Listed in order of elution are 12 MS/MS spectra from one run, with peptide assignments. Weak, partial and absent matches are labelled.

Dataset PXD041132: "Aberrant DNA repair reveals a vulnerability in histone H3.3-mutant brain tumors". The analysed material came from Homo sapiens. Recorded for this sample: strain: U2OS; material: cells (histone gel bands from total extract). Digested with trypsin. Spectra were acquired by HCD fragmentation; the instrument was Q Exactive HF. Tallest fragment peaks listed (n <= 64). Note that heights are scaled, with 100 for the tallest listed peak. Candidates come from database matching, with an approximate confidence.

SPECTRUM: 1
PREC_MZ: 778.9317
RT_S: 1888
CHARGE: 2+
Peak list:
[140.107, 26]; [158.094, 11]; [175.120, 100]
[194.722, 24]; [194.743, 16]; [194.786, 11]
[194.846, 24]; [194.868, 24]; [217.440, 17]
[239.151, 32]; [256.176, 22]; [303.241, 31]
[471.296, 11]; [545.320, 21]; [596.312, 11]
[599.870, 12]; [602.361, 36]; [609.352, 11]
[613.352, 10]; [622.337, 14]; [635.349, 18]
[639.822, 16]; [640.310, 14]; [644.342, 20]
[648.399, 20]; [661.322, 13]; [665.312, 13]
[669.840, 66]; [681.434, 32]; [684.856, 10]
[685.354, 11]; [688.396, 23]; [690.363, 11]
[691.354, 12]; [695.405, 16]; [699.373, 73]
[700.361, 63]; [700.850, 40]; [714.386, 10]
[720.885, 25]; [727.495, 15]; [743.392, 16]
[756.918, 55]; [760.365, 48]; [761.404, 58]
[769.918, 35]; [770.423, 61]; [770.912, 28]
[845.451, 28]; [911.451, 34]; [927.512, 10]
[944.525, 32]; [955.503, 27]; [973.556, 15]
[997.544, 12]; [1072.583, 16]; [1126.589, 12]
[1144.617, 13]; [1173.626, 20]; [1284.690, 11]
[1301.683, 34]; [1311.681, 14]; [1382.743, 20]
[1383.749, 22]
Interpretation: VRQTQVNEATK(+56.03)AR, highly likely
Bonds covered: 8 of 12 | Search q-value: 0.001 | From protein: U4/U6 small nuclear ribonucleoprotein Prp31 (PRPF31, Q8WWY3) | Observed mass: 1555.849 Da
Fragment ions: 175.120 [y1], 602.361 [y5], 845.451 [y7], 944.525 [y8], 1072.583 [y9], 1173.626 [y10], 1301.683 [y11], 256.176 [b2], 613.352 [b5], 955.503 [b8], 1311.681 [b11], 1382.743 [b12], 158.094 [y1-NH3], 714.386 [y6-NH3], 720.885 [y12-NH3^2], 239.151 [b2-NH3], 596.312 [b5-NH3], 769.918 [precursor-H2O^2], 770.423 [precursor-NH3^2], 1383.749 [b12+i]

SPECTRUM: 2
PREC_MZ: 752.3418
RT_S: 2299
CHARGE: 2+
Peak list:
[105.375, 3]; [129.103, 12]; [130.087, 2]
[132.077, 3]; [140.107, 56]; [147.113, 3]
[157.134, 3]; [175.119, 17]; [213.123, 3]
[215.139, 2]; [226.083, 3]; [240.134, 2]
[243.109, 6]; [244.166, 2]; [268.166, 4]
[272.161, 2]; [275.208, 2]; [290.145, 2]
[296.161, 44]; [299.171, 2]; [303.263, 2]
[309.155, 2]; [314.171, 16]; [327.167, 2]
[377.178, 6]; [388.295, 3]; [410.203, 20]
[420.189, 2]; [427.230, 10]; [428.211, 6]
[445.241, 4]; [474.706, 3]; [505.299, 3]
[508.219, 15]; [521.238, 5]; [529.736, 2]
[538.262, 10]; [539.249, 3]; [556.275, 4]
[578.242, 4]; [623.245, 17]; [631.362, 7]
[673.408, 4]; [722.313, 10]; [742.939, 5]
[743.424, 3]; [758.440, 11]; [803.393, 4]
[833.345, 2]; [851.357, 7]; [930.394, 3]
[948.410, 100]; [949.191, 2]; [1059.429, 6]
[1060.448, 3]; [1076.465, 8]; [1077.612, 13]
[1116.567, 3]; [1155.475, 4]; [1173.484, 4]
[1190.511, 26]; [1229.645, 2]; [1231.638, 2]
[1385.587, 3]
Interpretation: EK(+56.03)NQPEVDMSDR, highly likely
Bonds covered: 10 of 11 | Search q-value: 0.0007 | From protein: Ras suppressor protein 1 (RSU1, Q15404) | Observed mass: 1502.669 Da
Fragment ions: 175.119 [y1], 290.145 [y2], 377.178 [y3], 508.219 [y4], 623.245 [y5], 722.313 [y6], 851.357 [y7], 948.410 [y8], 474.706 [y8^2], 1076.465 [y9], 1190.511 [y10], 314.171 [b2], 428.211 [b3], 556.275 [b4], 833.345 [y7-H2O], 930.394 [y8-H2O], 529.736 [y9-H2O^2], 1173.484 [y10-NH3], 296.161 [b2-H2O], 410.203 [b3-H2O], 538.262 [b4-H2O], 539.249 [b4-NH3], 243.109 [internal-NQ], 299.171 [internal-K(+56.03)N], 427.230 [internal-K(+56.03)NQ]

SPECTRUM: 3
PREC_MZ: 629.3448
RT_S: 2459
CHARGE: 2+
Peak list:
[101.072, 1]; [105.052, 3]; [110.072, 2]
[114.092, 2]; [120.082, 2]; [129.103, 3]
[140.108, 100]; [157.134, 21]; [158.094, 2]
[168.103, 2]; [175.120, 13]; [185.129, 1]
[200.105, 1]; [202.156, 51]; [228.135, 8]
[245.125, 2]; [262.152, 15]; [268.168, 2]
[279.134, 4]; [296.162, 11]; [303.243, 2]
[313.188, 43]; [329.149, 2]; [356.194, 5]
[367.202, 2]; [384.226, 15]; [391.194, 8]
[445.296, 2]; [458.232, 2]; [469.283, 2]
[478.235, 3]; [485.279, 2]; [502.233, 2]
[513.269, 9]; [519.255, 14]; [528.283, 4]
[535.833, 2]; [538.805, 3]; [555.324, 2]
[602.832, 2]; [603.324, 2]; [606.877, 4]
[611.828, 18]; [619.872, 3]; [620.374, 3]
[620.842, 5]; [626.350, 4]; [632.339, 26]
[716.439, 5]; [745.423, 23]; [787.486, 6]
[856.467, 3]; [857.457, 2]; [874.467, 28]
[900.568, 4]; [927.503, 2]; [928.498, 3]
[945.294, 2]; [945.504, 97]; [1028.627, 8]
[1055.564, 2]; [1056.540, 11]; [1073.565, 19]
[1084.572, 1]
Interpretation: K(+56.03)QAEILQESR, highly likely
Bonds covered: 9 of 9 | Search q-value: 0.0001 | From protein: Tubulin-specific chaperone A (TBCA, O75347) | Observed mass: 1256.675 Da
Fragment ions: 175.120 [y1], 262.152 [y2], 391.194 [y3], 519.255 [y4], 632.339 [y5], 745.423 [y6], 874.467 [y7], 945.504 [y8], 1073.565 [y9], 313.188 [b2], 384.226 [b3], 513.269 [b4], 626.350 [b5], 158.094 [y1-NH3], 245.125 [y2-NH3], 502.233 [y4-NH3], 1056.540 [y9-NH3], 528.283 [y9-H2O^2], 296.162 [b2-NH3], 367.202 [b3-NH3], 157.134 [a1], 200.105 [internal-QA], 329.149 [internal-QAE], 101.072 [imm(Q)]

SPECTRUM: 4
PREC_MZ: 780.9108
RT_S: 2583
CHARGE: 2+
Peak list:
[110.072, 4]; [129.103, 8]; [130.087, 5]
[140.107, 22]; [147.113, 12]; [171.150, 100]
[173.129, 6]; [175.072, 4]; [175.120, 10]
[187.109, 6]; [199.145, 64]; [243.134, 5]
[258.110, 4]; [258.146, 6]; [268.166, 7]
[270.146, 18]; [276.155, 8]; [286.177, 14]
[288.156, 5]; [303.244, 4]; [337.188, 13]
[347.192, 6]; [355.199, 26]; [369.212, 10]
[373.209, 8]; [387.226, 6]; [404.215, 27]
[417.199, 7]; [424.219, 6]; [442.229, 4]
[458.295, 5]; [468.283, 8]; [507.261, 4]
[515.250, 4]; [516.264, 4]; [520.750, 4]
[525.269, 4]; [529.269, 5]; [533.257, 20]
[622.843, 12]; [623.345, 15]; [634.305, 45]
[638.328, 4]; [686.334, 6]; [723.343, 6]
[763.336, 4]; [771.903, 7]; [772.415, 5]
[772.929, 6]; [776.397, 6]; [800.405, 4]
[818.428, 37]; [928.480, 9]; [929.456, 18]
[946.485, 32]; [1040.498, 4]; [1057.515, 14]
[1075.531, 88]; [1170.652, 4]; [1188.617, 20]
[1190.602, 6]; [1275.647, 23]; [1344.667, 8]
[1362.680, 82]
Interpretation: VVSSIEQK(+56.03)TEGAEK, highly likely
Bonds covered: 12 of 13 | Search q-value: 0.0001 | From protein: 14-3-3 protein zeta/delta (YWHAZ, P63104) | Observed mass: 1559.807 Da
Fragment ions: 147.113 [y1], 276.155 [y2], 347.192 [y3], 404.215 [y4], 533.257 [y5], 634.305 [y6], 818.428 [y7], 946.485 [y8], 1075.531 [y9], 1188.617 [y10], 1275.647 [y11], 638.328 [y11^2], 1362.680 [y12], 199.145 [b2], 286.177 [b3], 373.209 [b4], 129.103 [y1-H2O], 130.087 [y1-NH3], 258.146 [y2-H2O], 515.250 [y5-H2O], 928.480 [y8-H2O], 929.456 [y8-NH3], 1057.515 [y9-H2O], 1344.667 [y12-H2O], 268.166 [b3-H2O], 355.199 [b4-H2O], 468.283 [b5-H2O], 171.150 [a2], 771.903 [precursor-H2O^2], 175.072 [internal-SS], 187.109 [internal-VS], 243.134 [internal-IE], 258.110 [internal-EQ], 270.146 [internal-SSI-H2O], 288.156 [internal-SSI], 387.226 [internal-VSSI], 417.199 [internal-SSIE], 424.219 [internal-EQK(+56.03)-H2O], 442.229 [internal-EQK(+56.03)]

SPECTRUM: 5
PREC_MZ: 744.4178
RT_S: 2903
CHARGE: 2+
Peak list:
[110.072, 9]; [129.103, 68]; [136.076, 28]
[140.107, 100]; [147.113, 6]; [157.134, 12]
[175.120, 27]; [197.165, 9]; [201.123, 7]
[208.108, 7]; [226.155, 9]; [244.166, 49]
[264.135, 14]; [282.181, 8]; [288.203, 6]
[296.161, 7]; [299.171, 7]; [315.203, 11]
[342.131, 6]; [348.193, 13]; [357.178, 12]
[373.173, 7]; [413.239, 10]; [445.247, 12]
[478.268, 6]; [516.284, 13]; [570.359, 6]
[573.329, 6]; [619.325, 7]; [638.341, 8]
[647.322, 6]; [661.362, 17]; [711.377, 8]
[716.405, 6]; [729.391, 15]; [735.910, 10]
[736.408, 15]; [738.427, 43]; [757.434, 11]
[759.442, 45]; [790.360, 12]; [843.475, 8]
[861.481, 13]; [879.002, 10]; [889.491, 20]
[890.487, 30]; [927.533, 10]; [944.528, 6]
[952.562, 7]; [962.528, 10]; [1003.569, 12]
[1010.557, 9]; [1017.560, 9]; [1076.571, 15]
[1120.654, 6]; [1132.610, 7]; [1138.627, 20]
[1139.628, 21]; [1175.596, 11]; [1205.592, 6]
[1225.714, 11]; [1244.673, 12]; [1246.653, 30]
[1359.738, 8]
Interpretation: KINELMPK(+56.03)YAPK, highly likely
Bonds covered: 10 of 11 | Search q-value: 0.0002 | From protein: Mesencephalic astrocyte-derived neurotrophic factor (MANF, P55145) | Observed mass: 1486.821 Da
Fragment ions: 147.113 [y1], 244.166 [y2], 315.203 [y3], 478.268 [y4], 759.442 [y6], 890.487 [y7], 1003.569 [y8], 1132.610 [y9], 1246.653 [y10], 1359.738 [y11], 1244.673 [b10], 129.103 [y1-H2O], 226.155 [y2-H2O], 735.910 [precursor-NH3^2], 357.178 [internal-INE], 445.247 [internal-PK(+56.03)Y], 516.284 [internal-PK(+56.03)YA], 136.076 [imm(Y)], 736.408 [precursor-NH3^2+i]

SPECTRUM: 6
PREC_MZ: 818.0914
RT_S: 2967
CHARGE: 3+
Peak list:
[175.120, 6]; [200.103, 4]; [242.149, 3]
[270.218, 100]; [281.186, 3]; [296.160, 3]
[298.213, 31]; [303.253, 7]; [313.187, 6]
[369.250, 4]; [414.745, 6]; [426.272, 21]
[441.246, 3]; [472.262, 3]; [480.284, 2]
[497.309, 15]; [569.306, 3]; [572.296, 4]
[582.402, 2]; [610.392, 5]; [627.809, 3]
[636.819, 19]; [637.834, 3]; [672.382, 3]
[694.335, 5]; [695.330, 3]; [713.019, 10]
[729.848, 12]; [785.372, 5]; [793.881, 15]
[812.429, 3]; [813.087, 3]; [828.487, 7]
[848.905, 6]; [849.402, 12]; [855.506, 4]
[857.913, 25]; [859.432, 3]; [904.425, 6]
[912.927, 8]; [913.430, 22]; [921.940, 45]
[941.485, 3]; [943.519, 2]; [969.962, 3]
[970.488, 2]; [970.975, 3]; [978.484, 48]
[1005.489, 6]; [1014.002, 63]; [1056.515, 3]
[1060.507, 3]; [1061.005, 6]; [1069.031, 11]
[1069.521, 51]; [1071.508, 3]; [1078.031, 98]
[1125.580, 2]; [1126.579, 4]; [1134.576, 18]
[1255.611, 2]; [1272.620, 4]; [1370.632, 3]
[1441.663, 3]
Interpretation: K(+56.03)IQALQQQADEAEDRAQGLQR, highly likely
Bonds covered: 15 of 20 | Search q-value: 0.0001 | From protein: Tropomyosin alpha-4 chain (TPM4, P67936) | Observed mass: 2451.252 Da
Fragment ions: 175.120 [y1], 672.382 [y6], 828.487 [y7], 414.745 [y7^2], 943.519 [y8], 472.262 [y8^2], 572.296 [y10^2], 1272.620 [y11], 636.819 [y11^2], 694.335 [y12^2], 729.848 [y13^2], 793.881 [y14^2], 857.913 [y15^2], 921.940 [y16^2], 978.484 [y17^2], 1014.002 [y18^2], 1078.031 [y19^2], 1134.576 [y20^2], 298.213 [b2], 426.272 [b3], 497.309 [b4], 610.392 [b5], 1125.580 [y10-H2O], 1126.579 [y10-NH3], 1255.611 [y11-NH3], 627.809 [y11-H2O^2], 1370.632 [y12-NH3], 1441.663 [y13-NH3], 785.372 [y14-NH3^2], 848.905 [y15-H2O^2], 849.402 [y15-NH3^2], 912.927 [y16-H2O^2], 913.430 [y16-NH3^2], 969.962 [y17-NH3^2], 1005.489 [y18-NH3^2], 1069.031 [y19-H2O^2], 1069.521 [y19-NH3^2], 281.186 [b2-NH3], 480.284 [b4-NH3], 270.218 [a2], 582.402 [a5], 200.103 [internal-QA], 242.149 [internal-IQ], 313.187 [internal-IQA], 441.246 [internal-QALQ]

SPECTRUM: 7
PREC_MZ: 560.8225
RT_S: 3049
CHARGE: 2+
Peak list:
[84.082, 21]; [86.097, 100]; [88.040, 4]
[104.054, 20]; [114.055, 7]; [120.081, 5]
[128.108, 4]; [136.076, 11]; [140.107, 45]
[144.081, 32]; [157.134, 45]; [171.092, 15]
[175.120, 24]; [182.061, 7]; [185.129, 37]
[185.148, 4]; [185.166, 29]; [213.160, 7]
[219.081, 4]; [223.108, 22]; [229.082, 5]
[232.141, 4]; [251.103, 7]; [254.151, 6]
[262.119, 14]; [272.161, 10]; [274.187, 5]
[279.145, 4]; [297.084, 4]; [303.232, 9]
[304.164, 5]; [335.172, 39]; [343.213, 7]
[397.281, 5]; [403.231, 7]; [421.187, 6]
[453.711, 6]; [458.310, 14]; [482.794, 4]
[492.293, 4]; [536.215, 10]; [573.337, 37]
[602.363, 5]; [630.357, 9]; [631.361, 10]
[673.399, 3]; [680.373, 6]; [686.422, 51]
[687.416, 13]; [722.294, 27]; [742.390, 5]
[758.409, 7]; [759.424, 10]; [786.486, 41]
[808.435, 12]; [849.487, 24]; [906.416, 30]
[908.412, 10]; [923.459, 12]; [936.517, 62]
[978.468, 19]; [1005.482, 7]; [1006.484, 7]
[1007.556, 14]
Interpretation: LASYLDK(+56.03)VR, highly likely
Bonds covered: 8 of 8 | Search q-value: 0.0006 | Observed mass: 1119.630 Da
Fragment ions: 175.120 [y1], 274.187 [y2], 458.310 [y3], 573.337 [y4], 686.422 [y5], 849.487 [y6], 936.517 [y7], 1007.556 [y8], 185.129 [b2], 272.161 [b3], 254.151 [b3-H2O], 157.134 [a2], 223.108 [internal-SY-CO], 251.103 [internal-SY], 86.097 [imm(L/I)], 88.040 [imm(D)], 136.076 [imm(Y)]

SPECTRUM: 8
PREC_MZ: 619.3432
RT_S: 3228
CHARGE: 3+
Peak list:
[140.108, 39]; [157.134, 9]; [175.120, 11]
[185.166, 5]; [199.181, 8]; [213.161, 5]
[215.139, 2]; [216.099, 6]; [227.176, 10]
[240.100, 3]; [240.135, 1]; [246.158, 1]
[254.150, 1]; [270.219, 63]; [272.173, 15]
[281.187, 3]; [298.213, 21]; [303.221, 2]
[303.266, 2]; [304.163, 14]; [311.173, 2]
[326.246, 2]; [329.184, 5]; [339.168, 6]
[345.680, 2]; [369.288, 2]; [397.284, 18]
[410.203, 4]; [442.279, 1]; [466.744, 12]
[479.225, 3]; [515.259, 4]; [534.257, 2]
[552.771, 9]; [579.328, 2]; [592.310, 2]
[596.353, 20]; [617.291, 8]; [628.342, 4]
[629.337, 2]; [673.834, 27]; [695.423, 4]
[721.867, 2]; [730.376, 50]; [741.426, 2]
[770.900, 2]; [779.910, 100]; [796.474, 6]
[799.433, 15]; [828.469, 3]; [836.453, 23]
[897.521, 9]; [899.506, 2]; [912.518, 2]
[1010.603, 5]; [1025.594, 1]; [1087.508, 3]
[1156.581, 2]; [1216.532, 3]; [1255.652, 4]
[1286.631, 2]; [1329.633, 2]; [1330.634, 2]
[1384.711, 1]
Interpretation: K(+56.03)LVIIEGDLERTEER, highly likely
Bonds covered: 12 of 14 | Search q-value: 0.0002 | From protein: Tropomyosin alpha-3 chain (TPM3, P06753) | Observed mass: 1855.008 Da
Fragment ions: 175.120 [y1], 304.163 [y2], 534.257 [y4], 345.680 [y5^2], 410.203 [y6^2], 466.744 [y7^2], 552.771 [y9^2], 617.291 [y10^2], 673.834 [y11^2], 730.376 [y12^2], 779.910 [y13^2], 836.453 [y14^2], 298.213 [b2], 397.284 [b3], 515.259 [y8-H2O^2], 1087.508 [y9-NH3], 1329.633 [y11-NH3], 721.867 [y12-NH3^2], 770.900 [y13-H2O^2], 281.187 [b2-NH3], 303.221 [b5-H2O^2], 157.134 [a1], 270.219 [a2], 369.288 [a3], 185.166 [internal-LV-CO], 199.181 [internal-II-CO], 213.161 [internal-LV], 227.176 [internal-II], 326.246 [internal-LVI], 1330.634 [y11-NH3+i]

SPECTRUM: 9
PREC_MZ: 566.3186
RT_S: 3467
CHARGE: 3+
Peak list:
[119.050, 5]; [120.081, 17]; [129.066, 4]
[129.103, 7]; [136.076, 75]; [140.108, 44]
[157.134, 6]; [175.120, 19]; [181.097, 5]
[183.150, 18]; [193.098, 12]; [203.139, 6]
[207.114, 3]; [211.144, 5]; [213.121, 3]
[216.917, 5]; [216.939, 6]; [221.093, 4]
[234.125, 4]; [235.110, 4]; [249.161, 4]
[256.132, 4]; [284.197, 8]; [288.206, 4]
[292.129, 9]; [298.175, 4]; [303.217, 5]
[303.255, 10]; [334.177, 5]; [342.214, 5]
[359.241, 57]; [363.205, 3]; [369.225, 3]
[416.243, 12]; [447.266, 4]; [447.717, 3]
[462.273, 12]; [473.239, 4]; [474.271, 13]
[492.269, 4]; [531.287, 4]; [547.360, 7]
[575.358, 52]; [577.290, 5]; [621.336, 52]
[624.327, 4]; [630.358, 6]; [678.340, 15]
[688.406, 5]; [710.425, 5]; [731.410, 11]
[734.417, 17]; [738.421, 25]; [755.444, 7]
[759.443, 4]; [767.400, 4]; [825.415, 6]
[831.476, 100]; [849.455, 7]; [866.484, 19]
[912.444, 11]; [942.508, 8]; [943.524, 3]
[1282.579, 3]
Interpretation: KYAVLYQPLFDK(+56.03)R, highly likely
Bonds covered: 10 of 12 | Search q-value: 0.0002 | From protein: Nucleosome assembly protein 1-like 1 (NAP1L1, P55209) | Observed mass: 1695.934 Da
Fragment ions: 175.120 [y1], 359.241 [y2], 474.271 [y3], 621.336 [y4], 734.417 [y5], 831.476 [y6], 416.243 [y6^2], 363.205 [b3], 462.273 [b4], 575.358 [b5], 738.421 [b6], 866.484 [b7], 342.214 [y2-NH3], 942.508 [y7-NH3], 849.455 [b7-NH3], 547.360 [a5], 710.425 [a6], 183.150 [internal-PL-CO], 207.114 [internal-YA-CO], 211.144 [internal-PL], 235.110 [internal-YA], 284.197 [internal-AVL], 292.129 [internal-YQ], 334.177 [internal-YAV], 473.239 [internal-PLFD], 120.081 [imm(F)], 136.076 [imm(Y)]

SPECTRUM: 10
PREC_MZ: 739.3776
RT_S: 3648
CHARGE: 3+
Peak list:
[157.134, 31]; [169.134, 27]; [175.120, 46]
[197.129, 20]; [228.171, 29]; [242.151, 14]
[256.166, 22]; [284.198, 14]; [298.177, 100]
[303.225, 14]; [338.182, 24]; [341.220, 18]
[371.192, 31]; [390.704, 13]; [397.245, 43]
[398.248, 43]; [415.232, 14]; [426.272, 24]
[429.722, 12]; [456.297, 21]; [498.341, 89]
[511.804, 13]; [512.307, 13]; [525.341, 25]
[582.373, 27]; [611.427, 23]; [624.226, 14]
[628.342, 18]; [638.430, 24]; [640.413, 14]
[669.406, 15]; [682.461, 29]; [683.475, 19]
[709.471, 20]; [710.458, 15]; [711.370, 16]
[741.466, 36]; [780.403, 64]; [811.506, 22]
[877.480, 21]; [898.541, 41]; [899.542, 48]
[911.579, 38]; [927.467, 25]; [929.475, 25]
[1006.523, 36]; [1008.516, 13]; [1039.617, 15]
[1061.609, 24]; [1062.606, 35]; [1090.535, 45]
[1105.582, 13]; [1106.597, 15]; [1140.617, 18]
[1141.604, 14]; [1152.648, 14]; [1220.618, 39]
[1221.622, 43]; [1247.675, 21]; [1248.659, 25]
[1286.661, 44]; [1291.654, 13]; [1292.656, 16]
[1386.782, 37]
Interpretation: NK(+56.03)ESPVFAPVYFPEELHR selected as M+1, about even
Observed mass: 2215.111 Da (M+1 peak)
Fragment ions: 175.120 [y1], 780.403 [y6], 390.704 [y6^2], 927.467 [y7], 1090.535 [y8], 1286.661 [y10], 711.370 [b6], 429.722 [b7^2], 929.475 [b8], 1008.516 [b9-H2O]

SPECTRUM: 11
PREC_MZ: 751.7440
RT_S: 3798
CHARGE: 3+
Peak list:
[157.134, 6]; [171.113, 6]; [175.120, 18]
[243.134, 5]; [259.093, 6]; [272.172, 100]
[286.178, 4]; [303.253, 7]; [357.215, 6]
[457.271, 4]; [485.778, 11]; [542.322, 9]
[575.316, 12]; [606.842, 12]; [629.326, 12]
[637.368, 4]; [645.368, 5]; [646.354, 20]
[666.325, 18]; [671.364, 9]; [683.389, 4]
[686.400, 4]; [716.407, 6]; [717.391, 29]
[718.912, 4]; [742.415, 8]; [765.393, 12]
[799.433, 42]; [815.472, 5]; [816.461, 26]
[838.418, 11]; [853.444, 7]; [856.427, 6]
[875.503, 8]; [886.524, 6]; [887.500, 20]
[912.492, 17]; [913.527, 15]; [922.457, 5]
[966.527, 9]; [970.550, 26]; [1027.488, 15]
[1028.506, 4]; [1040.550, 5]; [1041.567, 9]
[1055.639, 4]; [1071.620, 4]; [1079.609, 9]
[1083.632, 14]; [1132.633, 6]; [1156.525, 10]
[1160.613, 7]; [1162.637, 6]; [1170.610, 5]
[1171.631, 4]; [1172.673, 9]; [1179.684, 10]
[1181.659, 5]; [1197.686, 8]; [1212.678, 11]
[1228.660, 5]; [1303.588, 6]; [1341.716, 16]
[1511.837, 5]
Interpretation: RPFTK(+56.03)NLGLEELGIELDPR, highly likely
Bonds covered: 11 of 18 | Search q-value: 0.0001 | From protein: Dihydrolipoyl dehydrogenase, mitochondrial (DLD, P09622) | Observed mass: 2252.210 Da
Fragment ions: 175.120 [y1], 272.172 [y2], 629.326 [y5], 742.415 [y6], 799.433 [y7], 1041.567 [y9], 1170.610 [y10], 686.400 [b5], 913.527 [b7], 457.271 [b7^2], 970.550 [b8], 485.778 [b8^2], 1083.632 [b9], 542.322 [b9^2], 1212.678 [b10], 606.842 [b10^2], 1341.716 [b11], 671.364 [b11^2], 1511.837 [b13], 1040.550 [y18-NH3^2], 243.134 [b4-NH3^2], 1055.639 [a9], 171.113 [internal-LG], 259.093 [internal-EE], 286.178 [internal-TK(+56.03)]

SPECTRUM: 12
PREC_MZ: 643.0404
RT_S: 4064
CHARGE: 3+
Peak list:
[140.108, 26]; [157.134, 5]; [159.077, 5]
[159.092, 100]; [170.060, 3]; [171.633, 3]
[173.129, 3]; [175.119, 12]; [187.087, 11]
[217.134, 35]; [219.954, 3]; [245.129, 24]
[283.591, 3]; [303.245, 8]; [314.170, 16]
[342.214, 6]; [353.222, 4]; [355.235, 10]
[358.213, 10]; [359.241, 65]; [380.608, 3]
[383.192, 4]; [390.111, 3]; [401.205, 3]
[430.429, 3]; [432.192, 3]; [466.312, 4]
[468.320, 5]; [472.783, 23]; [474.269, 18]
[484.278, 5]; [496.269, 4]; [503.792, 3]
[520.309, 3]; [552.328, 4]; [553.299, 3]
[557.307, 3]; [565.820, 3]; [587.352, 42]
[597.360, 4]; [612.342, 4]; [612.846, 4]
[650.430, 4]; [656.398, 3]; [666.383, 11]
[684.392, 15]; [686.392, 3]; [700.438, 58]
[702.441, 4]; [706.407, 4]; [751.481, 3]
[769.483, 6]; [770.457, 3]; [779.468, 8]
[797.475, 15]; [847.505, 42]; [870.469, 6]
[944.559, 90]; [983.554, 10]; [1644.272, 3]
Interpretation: IGIK(+56.03)ESLWPFLIDK(+56.03)R, highly likely
Bonds covered: 11 of 14 | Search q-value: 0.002 | From protein: Methionine adenosyltransferase 2 subunit beta (MAT2B, Q9NZL9) | Observed mass: 1926.099 Da
Fragment ions: 175.119 [y1], 359.241 [y2], 474.269 [y3], 587.352 [y4], 700.438 [y5], 847.505 [y6], 944.559 [y7], 472.783 [y7^2], 565.820 [y8^2], 468.320 [b4], 597.360 [b5], 684.392 [b6], 797.475 [b7], 983.554 [b8], 342.214 [y2-NH3], 557.307 [y8-NH3^2], 666.383 [b6-H2O], 779.468 [b7-H2O], 656.398 [a6], 769.483 [a7], 217.134 [internal-PF-CO], 245.129 [internal-PF], 314.170 [internal-K(+56.03)E], 355.235 [internal-GIK(+56.03)], 358.213 [internal-PFL], 383.192 [internal-K(+56.03)ES-H2O], 401.205 [internal-K(+56.03)ES], 484.278 [internal-GIK(+56.03)E], 159.092 [imm(W)]